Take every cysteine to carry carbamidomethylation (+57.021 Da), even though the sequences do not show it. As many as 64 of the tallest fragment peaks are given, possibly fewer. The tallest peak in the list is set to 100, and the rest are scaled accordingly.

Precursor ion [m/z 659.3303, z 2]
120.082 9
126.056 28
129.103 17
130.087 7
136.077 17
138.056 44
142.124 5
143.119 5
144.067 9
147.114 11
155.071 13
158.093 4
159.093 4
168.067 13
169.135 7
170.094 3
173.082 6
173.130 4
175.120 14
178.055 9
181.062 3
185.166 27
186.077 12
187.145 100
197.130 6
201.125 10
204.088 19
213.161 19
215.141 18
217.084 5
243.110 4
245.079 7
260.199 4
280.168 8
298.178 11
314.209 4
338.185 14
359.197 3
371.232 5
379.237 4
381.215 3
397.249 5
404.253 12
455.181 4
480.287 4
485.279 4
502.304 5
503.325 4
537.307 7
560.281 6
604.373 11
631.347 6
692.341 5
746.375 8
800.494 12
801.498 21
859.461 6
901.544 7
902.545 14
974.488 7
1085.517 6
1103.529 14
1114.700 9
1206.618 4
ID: TIEDLDENQLK
How sure: high
Elemental formula: C55H92N14O23; Bond coverage: 8 of 10; Source protein: Damage-control phosphatase ARMT1 (ARMT1, Q9H993); Taxon: Homo sapiens; Precursor neutral mass: 1316.646 Da
Peak labels:
- a2, 187.145
- b2, 215.141
- y1-H2O, 129.103
- y9, 1103.529
- y1, 147.114
- y6, 746.375
- y1-NH3, 130.087
- y8, 974.488
- b2-H2O, 197.130
- y9-H2O, 1085.517
- y7, 859.461
- y5, 631.347
- y4, 502.304
- y3-NH3, 371.232
- y2, 260.199
- y4-NH3, 485.279

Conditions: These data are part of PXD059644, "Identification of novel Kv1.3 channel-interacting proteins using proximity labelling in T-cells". This sample is of Homo sapiens origin. Sample conditions: strain: Jurkat clone E6-1; material: cells; medium: RPMI-1640 with 10% FBS. Digestion was done with trypsin. Mass spectrometer used: Q Exactive. Note that fragments of known charge are reported as if singly charged.